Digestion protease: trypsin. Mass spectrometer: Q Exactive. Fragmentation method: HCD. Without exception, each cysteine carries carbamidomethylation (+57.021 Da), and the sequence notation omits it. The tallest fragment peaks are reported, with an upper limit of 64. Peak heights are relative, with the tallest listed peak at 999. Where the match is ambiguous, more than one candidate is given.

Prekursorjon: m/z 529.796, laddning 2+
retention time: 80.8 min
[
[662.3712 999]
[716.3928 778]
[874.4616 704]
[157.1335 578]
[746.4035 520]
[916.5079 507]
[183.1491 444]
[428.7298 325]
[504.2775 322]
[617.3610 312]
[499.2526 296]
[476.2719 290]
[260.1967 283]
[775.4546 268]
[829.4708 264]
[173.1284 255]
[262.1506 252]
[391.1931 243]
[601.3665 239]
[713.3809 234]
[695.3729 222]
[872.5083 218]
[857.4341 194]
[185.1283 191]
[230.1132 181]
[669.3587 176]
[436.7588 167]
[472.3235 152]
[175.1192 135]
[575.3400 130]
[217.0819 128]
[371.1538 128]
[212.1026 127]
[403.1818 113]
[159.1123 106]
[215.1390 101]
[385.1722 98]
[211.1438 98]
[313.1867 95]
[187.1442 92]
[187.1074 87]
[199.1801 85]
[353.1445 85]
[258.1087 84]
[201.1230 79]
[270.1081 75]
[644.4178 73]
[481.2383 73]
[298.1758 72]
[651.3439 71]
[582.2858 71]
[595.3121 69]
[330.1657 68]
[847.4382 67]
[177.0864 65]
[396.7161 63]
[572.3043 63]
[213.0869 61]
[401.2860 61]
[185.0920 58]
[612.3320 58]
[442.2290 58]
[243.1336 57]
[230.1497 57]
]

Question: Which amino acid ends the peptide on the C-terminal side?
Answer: It is arginine (R).

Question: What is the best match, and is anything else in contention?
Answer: AIQELLESR
Confidence: near certain
Not ruled out: none

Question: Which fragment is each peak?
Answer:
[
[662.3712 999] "n/a"
[716.3928 778] "n/a"
[874.4616 704] "y7"
[157.1335 578] "a2"
[746.4035 520] "y6"
[916.5079 507] "n/a"
[183.1491 444] "n/a"
[428.7298 325] "y7-18^2"
[504.2775 322] "y4"
[617.3610 312] "y5"
[499.2526 296] "n/a"
[476.2719 290] "n/a"
[260.1967 283] "n/a"
[775.4546 268] "n/a"
[829.4708 264] "n/a"
[173.1284 255] "n/a"
[262.1506 252] "y2"
[391.1931 243] "y3"
[601.3665 239] "n/a"
[713.3809 234] "n/a"
[695.3729 222] "n/a"
[872.5083 218] "n/a"
[857.4341 194] "y7-17"
[185.1283 191] "b2"
[230.1132 181] "n/a"
[669.3587 176] "n/a"
[436.7588 167] "n/a"
[472.3235 152] "n/a"
[175.1192 135] "y1"
[575.3400 130] "n/a"
[217.0819 128] "n/a"
[371.1538 128] "n/a"
[212.1026 127] "n/a"
[403.1818 113] "n/a"
[159.1123 106] "n/a"
[215.1390 101] "n/a"
[385.1722 98] "n/a"
[211.1438 98] "n/a"
[313.1867 95] "b3"
[187.1442 92] "n/a"
[187.1074 87] "n/a"
[199.1801 85] "n/a"
[353.1445 85] "n/a"
[258.1087 84] "n/a"
[201.1230 79] "n/a"
[270.1081 75] "n/a"
[644.4178 73] "n/a"
[481.2383 73] "n/a"
[298.1758 72] "n/a"
[651.3439 71] "n/a"
[582.2858 71] "n/a"
[595.3121 69] "n/a"
[330.1657 68] "internal LES"
[847.4382 67] "n/a"
[177.0864 65] "n/a"
[396.7161 63] "n/a"
[572.3043 63] "n/a"
[213.0869 61] "n/a"
[401.2860 61] "n/a"
[185.0920 58] "n/a"
[612.3320 58] "n/a"
[442.2290 58] "b4"
[243.1336 57] "n/a"
[230.1497 57] "n/a"
]

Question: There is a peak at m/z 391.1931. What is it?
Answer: The ion at m/z 391.1931 is y3, corresponding to the last 3 residues (ESR), charge 1+.

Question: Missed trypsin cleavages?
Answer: Count: 0.